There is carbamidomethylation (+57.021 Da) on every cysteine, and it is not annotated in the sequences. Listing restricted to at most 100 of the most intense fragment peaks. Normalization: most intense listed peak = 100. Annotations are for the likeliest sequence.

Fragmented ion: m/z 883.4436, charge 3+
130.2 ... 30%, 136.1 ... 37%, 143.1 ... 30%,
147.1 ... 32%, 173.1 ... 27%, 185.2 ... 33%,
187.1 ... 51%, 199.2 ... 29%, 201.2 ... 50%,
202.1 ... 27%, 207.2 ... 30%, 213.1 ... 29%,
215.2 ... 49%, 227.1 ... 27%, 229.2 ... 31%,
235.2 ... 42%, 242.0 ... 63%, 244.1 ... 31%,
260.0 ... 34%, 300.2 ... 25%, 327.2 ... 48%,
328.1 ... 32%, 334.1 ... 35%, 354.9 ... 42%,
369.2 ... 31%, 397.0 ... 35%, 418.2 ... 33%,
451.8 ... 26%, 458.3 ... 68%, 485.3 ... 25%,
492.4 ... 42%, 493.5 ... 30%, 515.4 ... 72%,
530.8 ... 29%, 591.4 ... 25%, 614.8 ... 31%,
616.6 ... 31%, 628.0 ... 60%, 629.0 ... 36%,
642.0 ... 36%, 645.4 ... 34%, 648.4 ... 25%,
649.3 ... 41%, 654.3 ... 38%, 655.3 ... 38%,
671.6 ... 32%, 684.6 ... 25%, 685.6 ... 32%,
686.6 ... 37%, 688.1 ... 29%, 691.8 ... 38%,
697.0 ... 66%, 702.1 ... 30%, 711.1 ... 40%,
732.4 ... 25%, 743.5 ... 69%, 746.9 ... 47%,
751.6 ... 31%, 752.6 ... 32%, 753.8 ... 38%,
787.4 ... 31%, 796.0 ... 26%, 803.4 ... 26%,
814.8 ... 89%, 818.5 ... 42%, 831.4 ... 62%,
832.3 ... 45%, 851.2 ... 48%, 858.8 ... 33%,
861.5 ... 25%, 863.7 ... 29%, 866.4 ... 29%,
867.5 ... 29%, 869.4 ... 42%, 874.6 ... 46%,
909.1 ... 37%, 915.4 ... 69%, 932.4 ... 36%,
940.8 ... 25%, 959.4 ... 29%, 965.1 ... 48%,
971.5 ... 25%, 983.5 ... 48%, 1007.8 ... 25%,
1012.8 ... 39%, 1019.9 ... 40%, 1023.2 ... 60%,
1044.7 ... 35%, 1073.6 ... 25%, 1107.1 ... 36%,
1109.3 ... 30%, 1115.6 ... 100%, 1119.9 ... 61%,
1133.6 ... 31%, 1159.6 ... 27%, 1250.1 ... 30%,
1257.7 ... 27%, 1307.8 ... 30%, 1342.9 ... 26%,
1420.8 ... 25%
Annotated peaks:
147.1: y(1)
418.2: y(3)
515.4: y(4)
743.5: y(6)
915.4: y(8)
1044.7: y(9)
1115.6: y(10)
671.6: y(12)^2+
1023.2: y(18)^2+
1073.6: y(19)^2+
1109.3: y(20)^2+
1159.6: y(21)^2+
751.6: b(7)
866.4: b(8)
654.3: b(12)^2+
1420.8: b(13)
711.1: b(13)^2+
867.5: b(16)^2+
940.8: y(17)-H2O^2+
485.3: b(5)-H2O
Candidate: SNETATFDRVADIIAETADIPRDK
Conf.: very high
Molecular formula: C112H182N32O42
Calculated mass: 2647.3089 Da
Precursor error: +0.0 ppm
Intensity explained: 22%
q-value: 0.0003
Organism: Methylorubrum extorquens
Order taken from the database: S1-E3, R9-D12, T17-A18, D19-I20, R22-D23

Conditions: The sample analysed here came from Methylorubrum extorquens PA1. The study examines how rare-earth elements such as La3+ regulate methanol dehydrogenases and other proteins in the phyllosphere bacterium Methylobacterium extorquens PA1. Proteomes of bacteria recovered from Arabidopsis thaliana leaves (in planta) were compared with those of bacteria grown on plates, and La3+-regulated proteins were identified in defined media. Conditions of this sample: strain: PA1; material: bacterial cells. Proteolysis: trypsin. Setup: Orbitrap Fusion, HCD. Fragments were measured at unit resolution, so match them within 0.5 m/z.